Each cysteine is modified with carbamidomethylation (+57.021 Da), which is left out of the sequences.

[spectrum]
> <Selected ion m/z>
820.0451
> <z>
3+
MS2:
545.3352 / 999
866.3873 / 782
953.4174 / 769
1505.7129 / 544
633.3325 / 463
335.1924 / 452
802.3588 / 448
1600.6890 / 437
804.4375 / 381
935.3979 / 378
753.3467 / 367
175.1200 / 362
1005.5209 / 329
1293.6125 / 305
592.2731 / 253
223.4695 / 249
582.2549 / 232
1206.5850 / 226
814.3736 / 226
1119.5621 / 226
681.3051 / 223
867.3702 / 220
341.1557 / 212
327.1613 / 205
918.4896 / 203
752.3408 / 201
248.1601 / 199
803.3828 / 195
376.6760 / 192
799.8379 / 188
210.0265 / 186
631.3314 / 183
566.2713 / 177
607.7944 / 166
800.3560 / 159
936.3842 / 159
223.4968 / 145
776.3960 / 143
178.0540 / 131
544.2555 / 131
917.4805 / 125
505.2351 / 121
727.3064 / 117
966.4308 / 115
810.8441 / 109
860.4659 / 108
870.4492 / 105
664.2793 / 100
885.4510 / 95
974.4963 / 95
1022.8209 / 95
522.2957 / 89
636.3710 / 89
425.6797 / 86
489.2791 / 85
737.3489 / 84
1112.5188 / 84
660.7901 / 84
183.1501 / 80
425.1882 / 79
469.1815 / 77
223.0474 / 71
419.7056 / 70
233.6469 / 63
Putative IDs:
- [+43.0058]-RAEGSHANSPDSSNSNGTTPISTK | 0.70
- another sequence or form | 0.30
Neutral mass: 2457.113 Da
Peak identities:
- y2, 248.1601
- y3, 335.1924
- y5, 545.3352
- y8, 804.4375
- y9, 918.4896
- y10, 1005.5209
- y11, 1119.5621
- y12, 1206.5850
- y13, 1293.6125
- y15, 1505.7129
- y15^2+, 753.3467
- b5, 544.2555
- b6, 681.3051
- b6^2+, 341.1557
- b7, 752.3408
- b7^2+, 376.6760
- b8, 866.3873
- b9, 953.4174
- b14^2+, 727.3064
- b6-NH3, 664.2793
- b8-NH3^2+, 425.1882
- b9-H2O, 935.3979
- b9-NH3, 936.3842
- precursor-NH3^3+, 814.3736

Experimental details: The study's record names Chlamydomonas reinhardtii and Saccharomyces cerevisiae. Recorded for this sample: material: cell lysate; medium: full medium with 2% glucose; extract: GFP-Trap co-immunoprecipitation, on-bead tryptic digest. The protein sample was treated with trypsin for digestion. Mass spectrometer used: Q Exactive HF. Peaks come from MaxQuant's processed lists, in which most multiply charged fragments are given as 1+.